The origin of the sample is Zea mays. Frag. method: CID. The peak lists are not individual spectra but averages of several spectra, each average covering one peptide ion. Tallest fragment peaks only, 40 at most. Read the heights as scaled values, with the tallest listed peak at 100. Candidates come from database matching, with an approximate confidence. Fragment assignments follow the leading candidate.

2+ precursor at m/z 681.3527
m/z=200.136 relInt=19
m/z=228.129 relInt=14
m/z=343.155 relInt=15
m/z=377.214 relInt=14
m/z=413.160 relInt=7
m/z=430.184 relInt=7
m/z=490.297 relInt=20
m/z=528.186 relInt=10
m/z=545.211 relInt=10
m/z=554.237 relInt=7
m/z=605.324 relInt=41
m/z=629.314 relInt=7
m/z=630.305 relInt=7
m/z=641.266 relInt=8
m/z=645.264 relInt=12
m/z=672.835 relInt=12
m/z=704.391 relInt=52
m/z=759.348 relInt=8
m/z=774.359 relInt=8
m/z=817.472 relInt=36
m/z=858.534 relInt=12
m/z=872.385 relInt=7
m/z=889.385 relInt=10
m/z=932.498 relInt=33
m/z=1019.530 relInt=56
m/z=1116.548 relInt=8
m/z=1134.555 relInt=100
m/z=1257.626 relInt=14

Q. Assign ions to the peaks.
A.
377.214 → y3+ +MVK
490.297 → y4+ +L
605.324 → y5+ +D
704.391 → y6+ +V
817.472 → y7+ +L
932.498 → y8+ +D
1019.530 → y9+ +S
1134.555 → y10+ +D
228.129 → b2+ +NL
343.155 → b3+ +D
430.184 → b4+ +S
545.211 → b5+ +D
872.385 → b8+ +LVD
413.160 → b4-NH3+
528.186 → b5-NH3+
641.266 → b6-NH3+
200.136 → a2+
672.835 → p-NH3++

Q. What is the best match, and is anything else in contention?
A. NLDSDLVDLMVK [very high, 99%]

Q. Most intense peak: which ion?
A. m/z 1134.555 = y10+; the last 10 residues (DSDLVDLMVK), charge 1+.

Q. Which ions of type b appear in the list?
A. b2, b3, b4, b5 and b8.

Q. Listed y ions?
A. y3, y4, y5, y6, y7, y8, y9 and y10.